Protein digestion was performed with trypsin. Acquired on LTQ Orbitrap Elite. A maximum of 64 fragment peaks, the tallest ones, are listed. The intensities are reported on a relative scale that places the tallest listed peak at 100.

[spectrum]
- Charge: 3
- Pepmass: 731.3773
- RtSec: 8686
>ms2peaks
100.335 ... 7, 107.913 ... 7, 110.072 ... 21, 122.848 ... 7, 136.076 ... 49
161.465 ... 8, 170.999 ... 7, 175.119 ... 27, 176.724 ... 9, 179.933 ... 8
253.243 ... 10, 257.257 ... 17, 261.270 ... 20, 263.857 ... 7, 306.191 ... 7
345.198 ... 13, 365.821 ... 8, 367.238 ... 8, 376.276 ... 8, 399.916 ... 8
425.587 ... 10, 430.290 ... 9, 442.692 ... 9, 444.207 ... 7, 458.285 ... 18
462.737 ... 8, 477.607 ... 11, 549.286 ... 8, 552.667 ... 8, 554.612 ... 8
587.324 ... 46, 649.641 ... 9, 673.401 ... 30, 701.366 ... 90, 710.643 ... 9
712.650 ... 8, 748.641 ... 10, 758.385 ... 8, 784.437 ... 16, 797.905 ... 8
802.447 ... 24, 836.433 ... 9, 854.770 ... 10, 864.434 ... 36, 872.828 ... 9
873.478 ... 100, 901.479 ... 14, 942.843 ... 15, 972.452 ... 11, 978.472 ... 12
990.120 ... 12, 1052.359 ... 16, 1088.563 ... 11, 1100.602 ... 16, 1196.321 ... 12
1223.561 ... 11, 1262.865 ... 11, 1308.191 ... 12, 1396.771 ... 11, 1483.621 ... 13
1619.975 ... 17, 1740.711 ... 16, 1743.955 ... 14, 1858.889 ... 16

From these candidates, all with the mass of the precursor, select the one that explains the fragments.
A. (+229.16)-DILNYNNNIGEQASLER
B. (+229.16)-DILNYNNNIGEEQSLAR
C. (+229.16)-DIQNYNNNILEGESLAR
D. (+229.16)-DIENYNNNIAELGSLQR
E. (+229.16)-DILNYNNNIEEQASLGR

It's D: (+229.16)-DIENYNNNIAELGSLQR. b and y ions matched to peaks: 3 for A, 3 for B, 3 for C, 11 for D and 3 for E.

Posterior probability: 0.99
What each peak is: 175.119 is y1; 673.401 is y6; 802.447 is y7; 873.478 is y8; 1100.602 is y10; 345.198 is b1; 458.285 is b2; 587.324 is b3; 701.366 is b4; 864.434 is b5; 978.472 is b6; 784.437 is y7-18; 430.290 is a2; 836.433 is a5; 136.076 is immonium Y